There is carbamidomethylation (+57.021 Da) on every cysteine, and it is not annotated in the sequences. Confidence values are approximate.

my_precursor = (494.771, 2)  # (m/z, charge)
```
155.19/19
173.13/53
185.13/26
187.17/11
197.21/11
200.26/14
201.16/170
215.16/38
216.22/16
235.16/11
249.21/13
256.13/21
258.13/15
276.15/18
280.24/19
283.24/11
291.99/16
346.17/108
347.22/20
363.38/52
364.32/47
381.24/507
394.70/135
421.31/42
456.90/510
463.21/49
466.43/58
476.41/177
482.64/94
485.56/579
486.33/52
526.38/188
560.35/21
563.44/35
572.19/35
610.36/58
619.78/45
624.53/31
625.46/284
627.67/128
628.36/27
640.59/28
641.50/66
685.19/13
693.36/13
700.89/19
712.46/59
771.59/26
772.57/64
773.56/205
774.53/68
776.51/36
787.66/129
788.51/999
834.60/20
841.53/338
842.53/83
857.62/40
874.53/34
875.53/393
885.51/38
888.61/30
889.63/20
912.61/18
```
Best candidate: ISYVNWAK[+8.0142] (prob. 99%)
Mods: a heavy SILAC label on K8; Calculated monoisotopic mass: 987.5269 Da; Share of listed intensity explained: 46%; Protein: Epimerase family protein SAV0769 (SAV0769, Q99VK8); Location: 43-50
Annotated peaks: 155.19 [y_1] | 173.13 [a_2] | 201.16 [b_2] | 346.17 [b_3-H2O] | 394.70 [y_6++] | 463.21 [b_4] | 485.56 [p-H2O++] | 526.38 [y_4] | 560.35 [b_5-NH3] | 625.46 [y_5] | 788.51 [y_6] | 834.60 [b_7] | 875.53 [y_7]

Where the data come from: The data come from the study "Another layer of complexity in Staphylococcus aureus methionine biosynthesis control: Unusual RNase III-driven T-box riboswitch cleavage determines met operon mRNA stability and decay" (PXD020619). Organism(s): Staphylococcus aureus subsp. aureus str. Newman. Experimental condition: strain: Newman; material: cells; medium: chemically defined medium without methionine; treatment: methionine addition after methionine deprivation; dose: 10 mM methionine. The sample was digested using trypsin. The fragment scans are low resolution (about ±0.5 m/z).